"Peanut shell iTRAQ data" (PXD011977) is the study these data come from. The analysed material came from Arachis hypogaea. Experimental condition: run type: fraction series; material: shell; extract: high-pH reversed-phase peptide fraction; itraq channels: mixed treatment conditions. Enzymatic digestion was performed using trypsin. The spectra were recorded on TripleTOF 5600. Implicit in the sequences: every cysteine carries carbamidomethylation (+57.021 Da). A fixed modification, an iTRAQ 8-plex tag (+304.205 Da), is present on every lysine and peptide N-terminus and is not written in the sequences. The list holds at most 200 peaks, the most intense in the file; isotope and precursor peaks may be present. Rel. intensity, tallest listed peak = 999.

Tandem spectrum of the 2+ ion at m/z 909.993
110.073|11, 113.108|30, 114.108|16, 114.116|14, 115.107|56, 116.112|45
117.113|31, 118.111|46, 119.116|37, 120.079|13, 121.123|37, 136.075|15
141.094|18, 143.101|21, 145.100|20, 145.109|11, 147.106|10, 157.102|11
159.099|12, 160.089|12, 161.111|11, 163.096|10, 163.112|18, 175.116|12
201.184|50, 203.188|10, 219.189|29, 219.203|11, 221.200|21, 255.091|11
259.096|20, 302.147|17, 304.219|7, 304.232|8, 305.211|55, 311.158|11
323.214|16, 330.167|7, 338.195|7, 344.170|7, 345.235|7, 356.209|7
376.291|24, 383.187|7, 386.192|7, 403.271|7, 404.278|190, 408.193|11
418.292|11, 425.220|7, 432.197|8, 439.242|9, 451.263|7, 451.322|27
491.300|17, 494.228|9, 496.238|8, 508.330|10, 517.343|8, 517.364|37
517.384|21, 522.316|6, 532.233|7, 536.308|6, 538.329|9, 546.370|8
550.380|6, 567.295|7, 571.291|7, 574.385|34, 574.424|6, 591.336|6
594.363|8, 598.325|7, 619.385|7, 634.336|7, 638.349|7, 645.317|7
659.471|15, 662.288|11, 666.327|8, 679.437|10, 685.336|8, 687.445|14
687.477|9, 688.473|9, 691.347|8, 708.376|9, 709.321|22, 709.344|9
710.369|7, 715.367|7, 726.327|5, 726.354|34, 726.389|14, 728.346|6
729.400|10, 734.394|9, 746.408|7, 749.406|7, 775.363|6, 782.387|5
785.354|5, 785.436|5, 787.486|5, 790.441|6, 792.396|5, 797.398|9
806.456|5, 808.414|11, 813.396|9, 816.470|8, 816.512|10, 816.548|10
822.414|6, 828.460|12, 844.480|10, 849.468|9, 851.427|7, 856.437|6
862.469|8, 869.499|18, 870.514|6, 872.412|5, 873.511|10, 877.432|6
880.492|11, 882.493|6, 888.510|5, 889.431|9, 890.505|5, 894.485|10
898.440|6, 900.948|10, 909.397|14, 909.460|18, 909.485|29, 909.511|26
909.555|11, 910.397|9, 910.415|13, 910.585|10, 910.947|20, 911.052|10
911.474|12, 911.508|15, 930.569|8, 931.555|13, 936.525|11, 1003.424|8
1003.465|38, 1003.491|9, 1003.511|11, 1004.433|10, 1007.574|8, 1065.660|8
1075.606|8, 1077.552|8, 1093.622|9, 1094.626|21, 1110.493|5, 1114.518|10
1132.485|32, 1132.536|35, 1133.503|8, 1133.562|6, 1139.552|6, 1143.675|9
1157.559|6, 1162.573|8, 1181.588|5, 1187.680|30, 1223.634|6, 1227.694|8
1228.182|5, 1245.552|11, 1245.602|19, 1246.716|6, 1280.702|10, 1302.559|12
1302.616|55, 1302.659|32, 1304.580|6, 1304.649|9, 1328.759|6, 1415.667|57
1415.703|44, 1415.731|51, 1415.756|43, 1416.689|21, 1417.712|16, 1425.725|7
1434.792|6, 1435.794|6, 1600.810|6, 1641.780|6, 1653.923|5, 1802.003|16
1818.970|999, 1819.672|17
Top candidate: VLGIEGGYPGFYSR
Assignment confidence: 99%
Mods: only the fixed ones | Theoretical neutral mass: 1817.9619 Da | Backbone bonds with an ion: 9 of 13 | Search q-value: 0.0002 | Species: Arachis hypogaea | Neutral mass: 1817.971 Da
Interpreted peaks: [(1818.970, "precursor"), (404.278, "b1"), (115.107, "reporter"), (305.211, "intact tag"), (1302.616, "y12"), (118.111, "reporter"), (116.112, "reporter"), (1415.703, "y13"), (1003.465, "y9"), (119.116, "reporter"), (517.364, "b2"), (121.123, "reporter"), (574.385, "b3"), (726.354, "y6"), (1132.485, "y10"), (117.113, "reporter"), (113.108, "reporter"), (376.291, "a1"), (709.321, "y6-17"), (1245.602, "y11"), (302.147, "internal PGF"), (114.108, "reporter"), (659.471, "a4"), (136.075, "Imm-Y"), (114.116, "reporter"), (175.116, "y1"), (408.193, "y3-17"), (816.512, "b5"), (687.477, "b4"), (1093.622, "b8"), (889.431, "y7"), (1075.606, "b8-18"), (930.569, "b7"), (425.220, "y3")]